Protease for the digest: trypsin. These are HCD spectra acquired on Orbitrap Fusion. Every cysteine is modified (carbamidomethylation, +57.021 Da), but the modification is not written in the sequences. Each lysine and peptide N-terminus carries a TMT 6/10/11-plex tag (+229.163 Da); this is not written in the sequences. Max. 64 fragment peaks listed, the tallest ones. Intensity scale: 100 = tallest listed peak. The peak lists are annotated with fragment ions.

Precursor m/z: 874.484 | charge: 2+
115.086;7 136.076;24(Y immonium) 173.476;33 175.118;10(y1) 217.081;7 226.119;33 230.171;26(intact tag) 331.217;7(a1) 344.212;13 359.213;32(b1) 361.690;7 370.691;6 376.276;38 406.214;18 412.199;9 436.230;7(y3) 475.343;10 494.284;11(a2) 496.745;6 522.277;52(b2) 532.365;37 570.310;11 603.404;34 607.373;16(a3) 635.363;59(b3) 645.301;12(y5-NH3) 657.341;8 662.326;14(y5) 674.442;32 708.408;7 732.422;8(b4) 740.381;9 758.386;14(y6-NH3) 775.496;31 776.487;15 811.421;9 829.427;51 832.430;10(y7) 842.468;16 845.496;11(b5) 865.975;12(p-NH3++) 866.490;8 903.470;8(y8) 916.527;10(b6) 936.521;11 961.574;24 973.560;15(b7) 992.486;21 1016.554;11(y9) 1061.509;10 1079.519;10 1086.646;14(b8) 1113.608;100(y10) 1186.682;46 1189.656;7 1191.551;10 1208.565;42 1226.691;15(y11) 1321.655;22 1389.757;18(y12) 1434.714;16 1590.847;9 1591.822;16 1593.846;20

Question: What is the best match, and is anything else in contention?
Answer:
- EYLPIAGLPEFNR (99%)

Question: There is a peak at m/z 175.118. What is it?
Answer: The annotation at m/z 175.118 is y1, which stands for the last residue (R), charge 1+.